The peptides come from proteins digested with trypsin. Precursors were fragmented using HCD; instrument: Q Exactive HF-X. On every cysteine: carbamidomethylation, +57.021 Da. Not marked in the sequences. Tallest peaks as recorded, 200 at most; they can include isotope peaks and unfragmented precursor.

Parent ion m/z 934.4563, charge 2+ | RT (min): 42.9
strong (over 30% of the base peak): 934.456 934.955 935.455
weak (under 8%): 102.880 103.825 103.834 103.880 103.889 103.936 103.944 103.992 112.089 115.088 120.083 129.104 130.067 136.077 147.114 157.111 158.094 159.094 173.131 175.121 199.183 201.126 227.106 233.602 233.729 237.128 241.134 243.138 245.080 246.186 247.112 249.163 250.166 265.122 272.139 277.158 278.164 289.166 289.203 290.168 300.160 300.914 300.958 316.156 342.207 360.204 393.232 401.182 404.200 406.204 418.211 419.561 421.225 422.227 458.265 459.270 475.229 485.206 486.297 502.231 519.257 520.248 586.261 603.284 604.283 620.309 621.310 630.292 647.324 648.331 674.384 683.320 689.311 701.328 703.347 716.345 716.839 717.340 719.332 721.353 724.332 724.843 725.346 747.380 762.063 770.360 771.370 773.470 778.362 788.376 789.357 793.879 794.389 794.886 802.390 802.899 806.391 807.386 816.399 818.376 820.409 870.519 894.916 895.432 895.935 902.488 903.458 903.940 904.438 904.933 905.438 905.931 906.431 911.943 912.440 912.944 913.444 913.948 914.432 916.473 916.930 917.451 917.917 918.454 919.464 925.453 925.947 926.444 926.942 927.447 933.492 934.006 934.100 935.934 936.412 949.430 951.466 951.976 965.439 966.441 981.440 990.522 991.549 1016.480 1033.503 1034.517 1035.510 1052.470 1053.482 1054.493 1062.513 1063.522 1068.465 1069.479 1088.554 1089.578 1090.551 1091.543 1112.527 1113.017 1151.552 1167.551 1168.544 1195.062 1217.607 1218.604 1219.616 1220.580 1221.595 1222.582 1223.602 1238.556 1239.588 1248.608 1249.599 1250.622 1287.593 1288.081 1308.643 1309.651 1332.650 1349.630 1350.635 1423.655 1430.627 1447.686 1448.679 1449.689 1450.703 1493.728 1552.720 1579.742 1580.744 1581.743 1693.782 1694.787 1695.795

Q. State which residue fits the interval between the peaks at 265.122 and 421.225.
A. gap=156.103; residue=arginine (R); residue mass=156.101

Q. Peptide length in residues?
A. Its length is 15 residues.

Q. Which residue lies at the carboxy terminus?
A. Arginine, symbol R.

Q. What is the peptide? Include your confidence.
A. {"YTRPEMGNIWTTENR": "99%"}

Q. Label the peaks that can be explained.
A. immonium R-NH3 112.089, immonium Y 136.077, y1-H2O 157.111, y1-NH3 158.094, immonium W 159.094, y1 175.121, internal PE 227.106, a2 237.128, b2-H2O 247.112, b2 265.122, y2-NH3 272.139, y2 289.166, y2 isotope 290.168, a3 393.232, y3-NH3 401.182, b3-NH3 404.200, y3 418.211, b3 421.225, b3 isotope 422.227, y4-NH3 502.231, y4 519.257, y5-NH3 603.284, y5 620.309, y5 isotope 621.310, b5-NH3 630.292, b5 647.324, b5 isotope 648.331, b12-NH3++ 717.340, b6 778.362, y6-H2O 788.376, y6-NH3 789.357, y13-NH3++ 793.879, y13++ 802.390, y6 806.391, precursor-H2O++ 925.453, precursor-NH3++ 925.947, precursor-NH3++ isotope 926.444, precursor-NH3++ 2nd isotope 926.942, precursor-NH3++ 3rd isotope 927.447, precursor++ 934.456, precursor++ isotope 934.955, precursor++ 2nd isotope 935.455, b8 949.430, a9 1034.517, b9 1062.513, b9 isotope 1063.522, y9 1090.551, y10 1221.595, b10 1248.608, y12 1447.686, y12 isotope 1448.679, y12 2nd isotope 1449.689, y12 3rd isotope 1450.703, b13 1579.742, b13 isotope 1580.744, b13 2nd isotope 1581.743, b14 1693.782, b14 isotope 1694.787, b14 2nd isotope 1695.795

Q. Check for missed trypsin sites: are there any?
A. It has none.

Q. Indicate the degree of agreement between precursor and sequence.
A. theoretical_mz=934.4414; error=+15.9 ppm.